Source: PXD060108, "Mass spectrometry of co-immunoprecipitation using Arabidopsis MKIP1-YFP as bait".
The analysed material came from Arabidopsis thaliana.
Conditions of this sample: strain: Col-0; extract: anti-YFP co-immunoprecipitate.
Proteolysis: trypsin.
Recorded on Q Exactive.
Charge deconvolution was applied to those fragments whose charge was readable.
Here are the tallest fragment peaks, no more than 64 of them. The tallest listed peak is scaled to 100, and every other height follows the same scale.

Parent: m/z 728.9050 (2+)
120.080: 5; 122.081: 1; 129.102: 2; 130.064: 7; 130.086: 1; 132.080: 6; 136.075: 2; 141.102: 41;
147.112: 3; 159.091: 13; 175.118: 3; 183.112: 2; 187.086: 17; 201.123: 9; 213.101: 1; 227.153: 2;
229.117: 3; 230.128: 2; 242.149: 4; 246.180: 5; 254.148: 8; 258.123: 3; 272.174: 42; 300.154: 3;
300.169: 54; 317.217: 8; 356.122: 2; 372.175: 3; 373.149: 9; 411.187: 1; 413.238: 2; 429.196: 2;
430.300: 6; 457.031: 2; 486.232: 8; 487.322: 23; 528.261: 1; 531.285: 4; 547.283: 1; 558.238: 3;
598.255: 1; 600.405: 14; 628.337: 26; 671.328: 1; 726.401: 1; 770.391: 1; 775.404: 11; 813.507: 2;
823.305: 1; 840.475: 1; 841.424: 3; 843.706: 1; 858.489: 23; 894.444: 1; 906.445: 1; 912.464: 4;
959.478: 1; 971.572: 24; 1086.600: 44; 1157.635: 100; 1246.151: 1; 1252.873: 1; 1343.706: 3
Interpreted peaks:
ion	m/z
y1	147.112
y2	246.180
y3	317.217
y4	430.300
y5	487.322
y6	600.405
y8	858.489
y9	971.572
y10	1086.600
y11	1157.635
y12	1343.706
b2	300.169
b4	486.232
y1-H2O	129.102
y1-NH3	130.086
y8-H2O	840.475
a2	272.174
int. DL-CO	201.123
int. DL	229.117
int. WA-CO	230.128
int. GLA	242.149
int. WA	258.123
int. ADL	300.154
int. LEE	372.175
int. WAD	373.149
int. EIGL	413.238
int. ADLE	429.196
imm W	159.091
Proposed sequence: LWADLEEIGLAVK
Confidence in the match: 99%
Next best: none
PTMs: none | Formula: C68H109N15O20 | Precursor error: -1.3 ppm | Matched intensity: 71% | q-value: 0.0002 | Organism: Arabidopsis thaliana | Observed mass: 1455.795 Da | Residues whose order the peaks leave open: none